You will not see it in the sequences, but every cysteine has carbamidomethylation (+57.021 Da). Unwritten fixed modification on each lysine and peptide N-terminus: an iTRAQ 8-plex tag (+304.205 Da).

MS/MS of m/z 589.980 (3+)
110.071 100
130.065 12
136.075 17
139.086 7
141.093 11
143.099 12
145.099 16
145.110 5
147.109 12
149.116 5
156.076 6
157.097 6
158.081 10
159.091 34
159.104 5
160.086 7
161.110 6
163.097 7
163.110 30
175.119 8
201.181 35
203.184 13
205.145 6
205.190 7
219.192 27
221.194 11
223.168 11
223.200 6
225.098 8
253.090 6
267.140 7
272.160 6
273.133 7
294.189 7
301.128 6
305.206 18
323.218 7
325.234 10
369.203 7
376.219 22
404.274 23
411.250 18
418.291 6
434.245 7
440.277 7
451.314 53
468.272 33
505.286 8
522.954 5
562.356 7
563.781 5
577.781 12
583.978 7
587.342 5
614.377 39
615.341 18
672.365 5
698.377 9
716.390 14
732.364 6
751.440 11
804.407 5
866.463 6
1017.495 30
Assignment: YFTWDHYK, probability 99%
Mods: only the fixed ones
Chemical formula: C72[13C]14H118N18[15N]2O20
Calculated monoisotopic mass: 1766.9242 Da
Backbone bonds with an ion: 7 of 7
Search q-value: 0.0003
From protein: Glucosidase II subunit alpha (C7M84_001073, A0A3R7PRD0)
Species: Penaeus vannamei
Measured neutral mass: 1766.918 Da
Stretches of unproven order: none
Identified fragments:
110.071 100 imm. H
130.065 12 none
136.075 17 imm. Y
139.086 7 none
141.093 11 none
143.099 12 none
145.099 16 none
145.110 5 none
147.109 12 none
149.116 5 none
156.076 6 none
157.097 6 none
158.081 10 none
159.091 34 imm. W
159.104 5 none
160.086 7 none
161.110 6 none
163.097 7 none
163.110 30 none
175.119 8 none
201.181 35 none
203.184 13 none
205.145 6 none
205.190 7 none
219.192 27 none
221.194 11 none
223.168 11 none
223.200 6 none
225.098 8 internal-DH-CO
253.090 6 internal-DH
267.140 7 none
272.160 6 none
273.133 7 internal-HY-CO
294.189 7 none
301.128 6 internal-HY
305.206 18 none
323.218 7 none
325.234 10 none
369.203 7 none
376.219 22 y3²⁺
404.274 23 none
411.250 18 none
418.291 6 none
434.245 7 none
440.277 7 a1
451.314 53 y1
468.272 33 b1
505.286 8 none
522.954 5 none
562.356 7 none
563.781 5 none
577.781 12 b6²⁺
583.978 7 prec-H2O³⁺
587.342 5 a2
614.377 39 y2
615.341 18 b2
672.365 5 none
698.377 9 b3-H2O
716.390 14 b3
732.364 6 none
751.440 11 y3
804.407 5 none
866.463 6 y4
1017.495 30 b5

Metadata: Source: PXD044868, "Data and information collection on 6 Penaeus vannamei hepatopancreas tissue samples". The sample is from Penaeus vannamei. Sample details: material: hepatopancreas; treatment: white spot syndrome virus infection; time: 12 h post infection. Proteolysis: trypsin. Instrument | Q Exactive HF.